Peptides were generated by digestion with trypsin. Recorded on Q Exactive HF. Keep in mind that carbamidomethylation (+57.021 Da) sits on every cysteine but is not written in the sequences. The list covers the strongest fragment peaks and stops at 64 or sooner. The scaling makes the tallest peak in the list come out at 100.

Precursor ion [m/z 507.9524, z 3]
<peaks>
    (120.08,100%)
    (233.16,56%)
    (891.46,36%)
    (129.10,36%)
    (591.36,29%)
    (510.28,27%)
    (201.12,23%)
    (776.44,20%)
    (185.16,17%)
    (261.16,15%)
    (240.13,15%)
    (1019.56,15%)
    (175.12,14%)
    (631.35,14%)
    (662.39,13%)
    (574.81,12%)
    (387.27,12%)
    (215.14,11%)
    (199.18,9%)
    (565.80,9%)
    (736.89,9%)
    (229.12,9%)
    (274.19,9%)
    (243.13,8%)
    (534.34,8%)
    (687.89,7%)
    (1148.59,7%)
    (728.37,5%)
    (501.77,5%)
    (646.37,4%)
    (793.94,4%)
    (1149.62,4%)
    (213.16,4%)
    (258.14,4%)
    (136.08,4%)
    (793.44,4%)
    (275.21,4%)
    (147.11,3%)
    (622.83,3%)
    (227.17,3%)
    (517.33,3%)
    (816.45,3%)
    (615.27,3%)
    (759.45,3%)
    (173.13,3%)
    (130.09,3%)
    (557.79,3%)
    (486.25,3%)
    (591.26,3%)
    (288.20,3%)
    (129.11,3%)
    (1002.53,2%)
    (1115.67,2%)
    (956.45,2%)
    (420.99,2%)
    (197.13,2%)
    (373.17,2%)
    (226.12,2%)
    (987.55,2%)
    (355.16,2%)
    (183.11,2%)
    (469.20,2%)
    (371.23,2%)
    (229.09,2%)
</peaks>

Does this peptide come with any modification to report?
Negative.

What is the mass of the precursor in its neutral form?
1520.835 Da. Working: subtract the proton mass 1.00728 from the m/z, then multiply by 3.

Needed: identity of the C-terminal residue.
Arginine, i.e. R.

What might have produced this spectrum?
{"FLIEKDNAGFIVR": "99%"}

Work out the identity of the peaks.
Imm-F = 120.08, a2 = 233.16, y8 = 891.46, y5 = 591.36, y9²⁺ = 510.28, y7 = 776.44, IV-CO internal = 185.16, b2 = 261.16, EK-H2O internal = 240.13, y9 = 1019.56, y1 = 175.12, y11²⁺ = 631.35, y6 = 662.39, y10²⁺ = 574.81, y3 = 387.27, IE-CO internal = 215.14, LI-CO internal = 199.18, y10-H2O²⁺ = 565.80, y2 = 274.19, IE internal = 243.13, y4 = 534.34, y12²⁺ = 687.89, y10 = 1148.59, y9-NH3²⁺ = 501.77, IV internal = 213.16, EK internal = 258.14, y11-NH3²⁺ = 622.83, LI internal = 227.17, IEKD internal = 486.25, Imm-R = 129.11, y9-NH3 = 1002.53, EKD internal = 373.17, EKD-H2O internal = 355.16, IEK internal = 371.23

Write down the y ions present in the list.
y1, y2, y3, y4, y5, y6, y7, y8, y9, y10, y11 and y12.

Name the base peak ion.
Ion: Imm-F. m/z: 120.08. Corresponds to the immonium ion of phenylalanine.